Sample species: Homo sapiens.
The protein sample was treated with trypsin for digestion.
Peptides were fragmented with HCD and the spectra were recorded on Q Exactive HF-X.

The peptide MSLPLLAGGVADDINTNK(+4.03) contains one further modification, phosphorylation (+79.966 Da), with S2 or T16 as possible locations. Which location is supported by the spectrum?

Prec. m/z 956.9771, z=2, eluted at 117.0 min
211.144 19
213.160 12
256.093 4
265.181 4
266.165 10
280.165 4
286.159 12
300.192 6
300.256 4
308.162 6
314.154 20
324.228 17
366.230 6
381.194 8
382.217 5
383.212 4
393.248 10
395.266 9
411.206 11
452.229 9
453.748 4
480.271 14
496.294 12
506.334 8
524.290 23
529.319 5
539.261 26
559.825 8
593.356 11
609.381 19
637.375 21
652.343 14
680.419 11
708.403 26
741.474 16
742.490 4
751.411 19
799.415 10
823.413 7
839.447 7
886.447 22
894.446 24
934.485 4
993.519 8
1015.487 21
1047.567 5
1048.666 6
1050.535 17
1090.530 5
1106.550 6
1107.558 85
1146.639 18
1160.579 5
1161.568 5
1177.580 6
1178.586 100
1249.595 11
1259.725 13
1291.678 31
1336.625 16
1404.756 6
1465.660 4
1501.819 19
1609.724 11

y11 at 1107.558, y12 at 1178.586 and y13 at 1291.678: consistent with S2, not with T16. The site is S2, that is, MS(+79.97)LPLLAGGVADDINTNK(+4.03).

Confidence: firm, 99%
Fragment ions: 211.144 LP internal; 265.181 y2; 314.154 b3-H3PO4; 324.228 LPL internal; 366.230 y3; 395.266 PLLA internal; 411.206 b4-H3PO4; 480.271 y4; 524.290 b5-H3PO4; 593.356 y5; 637.375 b6-H3PO4; 708.403 b7-H3PO4; 751.411 y15^2+; 823.413 y7; 894.446 y8; 993.519 y9; 1050.535 y10; 1090.530 b11; 1107.558 y11; 1160.579 y12-H2O; 1161.568 y12-NH3; 1178.586 y12; 1291.678 y13; 1404.756 y14; 1501.819 y15